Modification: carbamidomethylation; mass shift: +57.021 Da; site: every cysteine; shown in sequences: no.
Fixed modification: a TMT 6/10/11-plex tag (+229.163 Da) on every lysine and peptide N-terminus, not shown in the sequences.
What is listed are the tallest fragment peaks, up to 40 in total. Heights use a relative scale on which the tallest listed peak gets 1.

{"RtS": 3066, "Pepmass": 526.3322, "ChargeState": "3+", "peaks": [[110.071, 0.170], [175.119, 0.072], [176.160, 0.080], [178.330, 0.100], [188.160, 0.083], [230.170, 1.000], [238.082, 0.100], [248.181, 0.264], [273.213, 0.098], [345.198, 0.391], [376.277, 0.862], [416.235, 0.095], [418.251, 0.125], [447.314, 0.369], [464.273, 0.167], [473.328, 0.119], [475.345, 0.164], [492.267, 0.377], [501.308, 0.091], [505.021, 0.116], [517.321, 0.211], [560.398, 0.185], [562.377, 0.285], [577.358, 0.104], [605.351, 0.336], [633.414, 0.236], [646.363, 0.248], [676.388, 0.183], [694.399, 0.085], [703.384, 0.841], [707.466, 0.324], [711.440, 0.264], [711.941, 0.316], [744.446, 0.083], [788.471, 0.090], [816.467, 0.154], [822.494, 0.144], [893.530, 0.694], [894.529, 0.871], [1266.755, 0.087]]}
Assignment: ADLKDLSK
Confidence: 0.90
Not ruled out: n/a
Mods: only the fixed ones | Precursor error: -3.6 ppm | Matched intensity: 20% | Protein match: Nebulin (NEB, P20929) | Location: 1054-1061 | Organism: Homo sapiens | Measured neutral mass: 1575.975 Da
Interpreted peaks: 230.17 is whole tag, 376.28 is y1, 273.21 is a1, 416.24 is b2, 501.31 is b5++

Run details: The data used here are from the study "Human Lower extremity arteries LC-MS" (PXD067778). Species of origin: Homo sapiens. Sample conditions: material: lower extremity artery. The peptides come from proteins digested with trypsin. MS2 spectra: HCD, acquired on TripleTOF 5600.